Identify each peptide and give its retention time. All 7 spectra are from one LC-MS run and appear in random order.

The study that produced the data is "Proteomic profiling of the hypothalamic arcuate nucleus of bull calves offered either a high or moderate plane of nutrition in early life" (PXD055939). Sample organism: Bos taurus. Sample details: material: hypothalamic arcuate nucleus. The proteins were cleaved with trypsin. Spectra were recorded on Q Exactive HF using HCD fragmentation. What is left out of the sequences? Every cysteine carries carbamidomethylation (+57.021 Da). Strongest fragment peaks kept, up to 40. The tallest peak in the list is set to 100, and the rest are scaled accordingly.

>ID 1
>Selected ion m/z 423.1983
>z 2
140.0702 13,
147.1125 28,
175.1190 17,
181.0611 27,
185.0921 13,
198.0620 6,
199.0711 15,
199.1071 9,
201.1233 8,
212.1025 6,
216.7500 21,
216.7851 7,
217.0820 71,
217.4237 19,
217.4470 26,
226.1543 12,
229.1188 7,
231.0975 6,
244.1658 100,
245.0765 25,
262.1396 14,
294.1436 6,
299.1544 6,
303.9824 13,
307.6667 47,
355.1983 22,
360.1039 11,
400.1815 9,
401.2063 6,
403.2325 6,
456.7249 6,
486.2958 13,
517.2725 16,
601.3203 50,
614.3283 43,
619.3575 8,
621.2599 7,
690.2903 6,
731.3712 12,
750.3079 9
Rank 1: DEDLEPK
ID confidence: 0.98
Alternative assignments: none found
Peaks accounted for: 244.1658 -> y2, 217.0820 -> a2, 601.3203 -> y5, 147.1125 -> y1, 245.0765 -> b2, 355.1983 -> y3-H2O, 486.2958 -> y4, 226.1543 -> y2-H2O, 360.1039 -> b3, 201.1233 -> internal DL-CO, 229.1188 -> internal DL
tR = 21.5 min

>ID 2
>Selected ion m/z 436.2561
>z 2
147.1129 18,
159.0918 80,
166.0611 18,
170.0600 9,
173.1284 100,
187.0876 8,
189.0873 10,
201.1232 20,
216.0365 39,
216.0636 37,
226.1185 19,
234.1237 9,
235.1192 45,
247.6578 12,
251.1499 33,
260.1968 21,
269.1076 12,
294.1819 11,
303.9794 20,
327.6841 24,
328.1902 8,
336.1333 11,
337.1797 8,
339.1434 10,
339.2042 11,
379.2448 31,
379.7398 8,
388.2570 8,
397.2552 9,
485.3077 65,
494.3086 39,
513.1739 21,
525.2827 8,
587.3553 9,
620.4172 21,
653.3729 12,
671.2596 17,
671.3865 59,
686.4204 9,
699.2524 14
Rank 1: SLWPQIK
ID confidence: 0.99
Alternative assignments: none found
Peaks accounted for: 173.1284 -> a2, 159.0918 -> immonium W, 485.3077 -> y4, 671.3865 -> y5, 327.6841 -> y5-NH3^2+, 260.1968 -> y2, 201.1232 -> b2, 226.1185 -> internal PQ, 147.1129 -> y1, 339.2042 -> internal PQI, 388.2570 -> y3, 525.2827 -> internal LWPQ
Likely also present: HMEDWIPHLK/3 at m/z 435.89, with 269.1076 -> b2, 397.2552 -> y3, 494.3086 -> y4, 513.1739 -> b4, 699.2524 -> b5
tR = 68.5 min

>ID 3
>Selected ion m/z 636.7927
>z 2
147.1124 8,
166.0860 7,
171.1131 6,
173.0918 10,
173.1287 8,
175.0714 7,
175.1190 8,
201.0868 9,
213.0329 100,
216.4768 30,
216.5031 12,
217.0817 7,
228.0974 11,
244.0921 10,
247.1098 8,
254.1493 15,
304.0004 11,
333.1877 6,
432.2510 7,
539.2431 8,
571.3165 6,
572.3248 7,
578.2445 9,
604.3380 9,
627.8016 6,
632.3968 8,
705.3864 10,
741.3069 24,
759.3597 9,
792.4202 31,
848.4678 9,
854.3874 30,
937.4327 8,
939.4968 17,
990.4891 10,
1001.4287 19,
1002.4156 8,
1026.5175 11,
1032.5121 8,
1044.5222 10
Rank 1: ATVM[Oxidation]LYDDSNK
ID confidence: 0.99
Alternative assignments: none found
Peaks accounted for: 854.3874 -> y7, 741.3069 -> y6, 1001.4287 -> y8, 254.1493 -> b3-H2O, 173.0918 -> b2, 578.2445 -> y5, 937.4327 -> y8-CH4SO, 147.1124 -> y1
Likely also present: SSASFSTTAVSAR/2 at m/z 636.31, with 175.0714 -> b2, 175.1190 -> y1, 333.1877 -> y3, 604.3380 -> y6, 705.3864 -> y7, 792.4202 -> y8, 1026.5175 -> y10
tR = 35.5 min

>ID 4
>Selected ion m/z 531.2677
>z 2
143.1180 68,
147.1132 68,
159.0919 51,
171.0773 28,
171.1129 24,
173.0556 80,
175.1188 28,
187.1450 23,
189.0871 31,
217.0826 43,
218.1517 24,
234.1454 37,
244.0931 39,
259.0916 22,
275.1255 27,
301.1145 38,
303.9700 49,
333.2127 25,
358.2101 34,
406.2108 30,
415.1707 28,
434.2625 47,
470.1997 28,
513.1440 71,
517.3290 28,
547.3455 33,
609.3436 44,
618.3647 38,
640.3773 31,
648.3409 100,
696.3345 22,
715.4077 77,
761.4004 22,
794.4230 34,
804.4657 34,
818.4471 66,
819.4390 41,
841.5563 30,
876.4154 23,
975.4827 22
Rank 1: DGAGILECVK
ID confidence: 0.99
Alternative assignments: none found
Peaks accounted for: 648.3409 -> y5, 173.0556 -> b2, 147.1132 -> y1, 818.4471 -> y7, 244.0931 -> b3, 301.1145 -> b4, 406.2108 -> y3
tR = 54.0 min

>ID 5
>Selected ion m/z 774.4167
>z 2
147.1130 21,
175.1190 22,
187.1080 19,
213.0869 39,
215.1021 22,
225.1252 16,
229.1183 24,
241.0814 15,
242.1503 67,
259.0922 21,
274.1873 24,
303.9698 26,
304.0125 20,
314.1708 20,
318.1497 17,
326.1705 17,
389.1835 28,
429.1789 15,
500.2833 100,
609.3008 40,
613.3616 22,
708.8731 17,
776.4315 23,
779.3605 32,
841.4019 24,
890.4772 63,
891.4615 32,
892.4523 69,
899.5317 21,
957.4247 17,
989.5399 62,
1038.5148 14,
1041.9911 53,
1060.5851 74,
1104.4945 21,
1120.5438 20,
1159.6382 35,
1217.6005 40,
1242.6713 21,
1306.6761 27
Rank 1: IQM[Oxidation]VAVNYIPEVR
ID confidence: 0.99
Alternative assignments: none found
Peaks accounted for: 500.2833 -> y4, 1060.5851 -> y9, 242.1503 -> b2, 890.4772 -> y7, 989.5399 -> y8, 1159.6382 -> y10, 389.1835 -> b3, 1306.6761 -> y11, 274.1873 -> y2, 229.1183 -> internal EV, 776.4315 -> y6, 175.1190 -> y1, 613.3616 -> y5, 326.1705 -> internal PEV, 318.1497 -> internal M[Oxidation]VA, 708.8731 -> y12-H2O^2+, 225.1252 -> b2-NH3
tR = 71.0 min

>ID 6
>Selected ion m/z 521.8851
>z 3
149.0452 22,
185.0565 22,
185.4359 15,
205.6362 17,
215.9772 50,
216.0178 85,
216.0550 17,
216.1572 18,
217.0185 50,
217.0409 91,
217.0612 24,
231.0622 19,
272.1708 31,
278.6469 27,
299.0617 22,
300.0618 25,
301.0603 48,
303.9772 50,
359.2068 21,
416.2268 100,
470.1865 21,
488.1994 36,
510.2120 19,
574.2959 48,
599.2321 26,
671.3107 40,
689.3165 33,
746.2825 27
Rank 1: DDKEEEEDGTGSPR
ID confidence: 0.99
Alternative assignments: none found
Peaks accounted for: 416.2268 -> y4, 574.2959 -> y6, 671.3107 -> y7-H2O, 488.1994 -> b4, 689.3165 -> y7, 272.1708 -> y2, 278.6469 -> y6-H2O^2+, 746.2825 -> b6, 599.2321 -> b5-H2O, 359.2068 -> y3, 470.1865 -> b4-H2O, 231.0622 -> b2
tR = 15.3 min

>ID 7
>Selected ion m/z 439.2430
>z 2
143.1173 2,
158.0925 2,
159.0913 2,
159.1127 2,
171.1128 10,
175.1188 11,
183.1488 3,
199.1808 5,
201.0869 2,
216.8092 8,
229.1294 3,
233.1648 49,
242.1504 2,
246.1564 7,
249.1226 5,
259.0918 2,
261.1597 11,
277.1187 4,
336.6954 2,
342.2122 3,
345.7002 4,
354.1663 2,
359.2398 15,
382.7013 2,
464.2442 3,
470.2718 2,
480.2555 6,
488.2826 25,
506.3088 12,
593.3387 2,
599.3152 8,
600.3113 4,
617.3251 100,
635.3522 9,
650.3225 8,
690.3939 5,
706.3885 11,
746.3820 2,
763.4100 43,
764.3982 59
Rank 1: LFEELAR
ID confidence: 0.99
Alternative assignments: none found
Peaks accounted for: 617.3251 -> y5, 764.3982 -> y6, 233.1648 -> a2, 488.2826 -> y4, 359.2398 -> y3, 175.1188 -> y1, 261.1597 -> b2, 599.3152 -> y5-H2O, 246.1564 -> y2, 249.1226 -> internal FE-CO, 277.1187 -> internal FE, 229.1294 -> y2-NH3, 342.2122 -> y3-NH3, 158.0925 -> y1-NH3, 382.7013 -> y6^2+, 259.0918 -> internal EE, 470.2718 -> y4-H2O, 746.3820 -> y6-H2O
Likely also present: IGAEFLAR/2 at m/z 438.75, with 171.1128 -> b2, 242.1504 -> b3, 506.3088 -> y4, 635.3522 -> y5, 706.3885 -> y6, 763.4100 -> y7
tR = 55.1 min